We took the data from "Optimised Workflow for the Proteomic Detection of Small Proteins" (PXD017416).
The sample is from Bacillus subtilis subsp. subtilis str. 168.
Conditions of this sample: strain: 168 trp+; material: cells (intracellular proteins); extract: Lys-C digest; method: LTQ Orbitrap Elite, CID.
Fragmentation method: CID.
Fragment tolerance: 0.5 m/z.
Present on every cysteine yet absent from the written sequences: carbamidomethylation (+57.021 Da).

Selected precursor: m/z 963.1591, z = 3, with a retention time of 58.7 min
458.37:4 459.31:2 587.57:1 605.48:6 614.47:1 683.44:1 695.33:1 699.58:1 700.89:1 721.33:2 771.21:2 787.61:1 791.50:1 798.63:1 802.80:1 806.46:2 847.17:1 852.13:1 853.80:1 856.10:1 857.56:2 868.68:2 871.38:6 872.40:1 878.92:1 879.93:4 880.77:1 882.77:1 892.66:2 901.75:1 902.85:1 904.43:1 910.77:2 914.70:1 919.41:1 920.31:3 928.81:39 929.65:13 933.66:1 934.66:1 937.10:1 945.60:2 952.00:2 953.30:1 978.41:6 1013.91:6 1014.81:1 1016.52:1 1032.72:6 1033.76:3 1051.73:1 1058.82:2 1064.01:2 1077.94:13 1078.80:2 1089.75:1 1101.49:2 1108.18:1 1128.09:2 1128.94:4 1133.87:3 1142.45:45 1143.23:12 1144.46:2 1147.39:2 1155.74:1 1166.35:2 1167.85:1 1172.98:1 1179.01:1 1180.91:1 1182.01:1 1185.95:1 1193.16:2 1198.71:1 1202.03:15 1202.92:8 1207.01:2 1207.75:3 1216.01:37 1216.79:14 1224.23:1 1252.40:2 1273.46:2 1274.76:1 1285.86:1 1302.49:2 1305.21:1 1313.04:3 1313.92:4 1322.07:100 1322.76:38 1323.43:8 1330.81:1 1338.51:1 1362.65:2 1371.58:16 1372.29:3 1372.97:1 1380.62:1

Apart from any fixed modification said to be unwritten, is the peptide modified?
No, nothing to report.

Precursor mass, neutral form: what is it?
Computed: 2886.455 Da. Method: (m/z − 1.00728) × 3.

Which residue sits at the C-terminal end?
K (lysine).

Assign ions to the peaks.
458.37: y4+, 605.48: y5+ +F, 1032.72: y9+, 857.56: b8+, 771.21: b13++, 871.38: b15++ +AE, 928.81: b16++ +D, 978.41: b17++ +V, 1013.91: b18++ +A, 1077.94: b19++ +Q, 1142.45: b20++ +E, 1216.01: b21++ +F, 1322.07: b23++ +PD, 1371.58: b24++ +V, 1033.76: y9+ 13C

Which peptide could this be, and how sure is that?
ANVLESSRLWREVAEDVAQEFPDVK (prob. 0.99)

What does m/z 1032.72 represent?
For m/z 1032.72, the assignment is y9+: the last 9 residues (VAQEFPDVK), charge 1+.

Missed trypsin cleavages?
Missed cleavage count: 2; located after R8 and R11.

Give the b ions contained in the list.
b8, b13, b15, b16, b17, b18, b19, b20, b21, b23 and b24.

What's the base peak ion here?
Peak at m/z 1322.07, assigned b23++: the first 23 residues (ANVLESSRLWREVAEDVAQEFPD), charge 2+.